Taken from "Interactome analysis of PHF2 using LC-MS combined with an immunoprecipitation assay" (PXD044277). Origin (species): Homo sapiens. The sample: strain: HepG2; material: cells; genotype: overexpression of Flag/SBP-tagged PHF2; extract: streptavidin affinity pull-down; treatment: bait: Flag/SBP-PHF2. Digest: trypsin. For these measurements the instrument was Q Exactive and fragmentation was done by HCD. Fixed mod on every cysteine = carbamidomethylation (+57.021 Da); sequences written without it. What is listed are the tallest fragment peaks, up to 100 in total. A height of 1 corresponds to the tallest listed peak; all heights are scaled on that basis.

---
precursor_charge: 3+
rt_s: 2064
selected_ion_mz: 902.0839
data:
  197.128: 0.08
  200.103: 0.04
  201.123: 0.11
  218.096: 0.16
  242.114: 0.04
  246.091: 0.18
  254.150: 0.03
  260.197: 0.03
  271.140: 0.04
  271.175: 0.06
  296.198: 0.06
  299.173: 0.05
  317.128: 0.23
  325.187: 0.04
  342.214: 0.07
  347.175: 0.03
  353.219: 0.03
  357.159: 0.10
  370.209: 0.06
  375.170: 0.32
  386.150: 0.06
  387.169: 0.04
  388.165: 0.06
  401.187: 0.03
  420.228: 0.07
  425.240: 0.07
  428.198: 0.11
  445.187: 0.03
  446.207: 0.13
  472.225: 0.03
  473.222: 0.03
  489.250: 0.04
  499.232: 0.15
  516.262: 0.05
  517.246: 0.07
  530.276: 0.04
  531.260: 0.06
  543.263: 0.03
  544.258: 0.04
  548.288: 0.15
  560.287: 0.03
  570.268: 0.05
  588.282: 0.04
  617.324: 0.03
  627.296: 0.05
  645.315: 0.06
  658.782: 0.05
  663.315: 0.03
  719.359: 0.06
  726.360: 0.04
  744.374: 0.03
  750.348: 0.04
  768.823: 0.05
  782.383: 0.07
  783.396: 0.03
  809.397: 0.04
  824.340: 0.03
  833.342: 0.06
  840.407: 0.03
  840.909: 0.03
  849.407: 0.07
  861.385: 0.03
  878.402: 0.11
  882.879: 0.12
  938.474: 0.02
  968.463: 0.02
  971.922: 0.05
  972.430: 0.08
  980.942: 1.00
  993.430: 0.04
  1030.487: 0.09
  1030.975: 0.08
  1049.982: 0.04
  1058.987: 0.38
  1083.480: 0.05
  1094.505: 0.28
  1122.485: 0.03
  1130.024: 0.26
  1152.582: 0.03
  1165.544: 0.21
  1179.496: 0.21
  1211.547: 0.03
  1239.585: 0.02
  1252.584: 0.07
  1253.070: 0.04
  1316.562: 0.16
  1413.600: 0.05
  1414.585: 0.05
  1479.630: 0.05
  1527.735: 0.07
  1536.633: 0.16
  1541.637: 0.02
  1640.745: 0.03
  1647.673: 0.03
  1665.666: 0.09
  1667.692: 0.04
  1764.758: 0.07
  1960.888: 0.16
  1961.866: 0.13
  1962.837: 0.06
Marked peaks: no ion series assigned
Assignment: unassigned